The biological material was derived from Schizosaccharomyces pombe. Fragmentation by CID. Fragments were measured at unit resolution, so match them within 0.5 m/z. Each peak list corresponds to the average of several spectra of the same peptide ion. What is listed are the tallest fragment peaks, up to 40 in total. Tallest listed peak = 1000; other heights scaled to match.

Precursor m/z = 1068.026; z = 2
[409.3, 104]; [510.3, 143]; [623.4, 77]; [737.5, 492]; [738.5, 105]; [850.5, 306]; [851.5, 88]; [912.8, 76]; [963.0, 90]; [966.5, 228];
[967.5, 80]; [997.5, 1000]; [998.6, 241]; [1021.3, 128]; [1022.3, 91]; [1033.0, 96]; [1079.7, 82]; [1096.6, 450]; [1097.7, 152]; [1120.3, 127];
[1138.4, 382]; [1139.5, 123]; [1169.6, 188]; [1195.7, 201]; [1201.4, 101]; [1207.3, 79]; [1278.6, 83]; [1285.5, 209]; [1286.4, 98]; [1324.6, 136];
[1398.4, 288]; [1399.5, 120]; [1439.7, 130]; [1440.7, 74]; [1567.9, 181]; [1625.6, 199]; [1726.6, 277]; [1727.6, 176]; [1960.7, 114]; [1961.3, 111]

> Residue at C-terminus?
Residue: arginine (R).

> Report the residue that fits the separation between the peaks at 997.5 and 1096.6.
The two peaks differ by 99.1; this matches valine (V), residue mass 99.1.

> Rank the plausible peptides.
  YFQEGADEVVFLNITSFR (99%)

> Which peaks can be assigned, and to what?
409.3 y3+, 510.3 y4+, 623.4 y5+, 737.5 y6+, 850.5 y7+, 997.5 y8+, 1096.6 y9+, 1195.7 y10+, 1324.6 y11+, 1439.7 y12+, 1567.9 y14+, 912.8 y16++, 1138.4 b10+, 1285.5 b11+, 1398.4 b12+, 1625.6 b14+, 1726.6 b15+, 1960.7 b17+, 1021.3 b9-H2O+, 1120.3 b10-H2O+, 738.5 y6+ 13C, 851.5 y7+ 13C, 998.6 y8+ 13C, 1022.3 b9-H2O+ 13C, 1097.7 y9+ 13C, 1139.5 b10+ 13C, 1286.4 b11+ 13C, 1399.5 b12+ 13C, 1440.7 y12+ 13C, 1727.6 b15+ 13C

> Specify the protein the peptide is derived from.
Imidazole glycerol phosphate synthase hisHF (his4, O94303), residues 278 to 295.

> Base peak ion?
The peak at m/z 997.5 is the ion y8+, which here means the last 8 residues (FLNITSFR), charge 1+.

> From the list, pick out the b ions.
b10, b11, b12, b14, b15 and b17.

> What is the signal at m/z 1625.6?
That peak, m/z 1625.6, is b14+: the first 14 residues (YFQEGADEVVFLNI), charge 1+.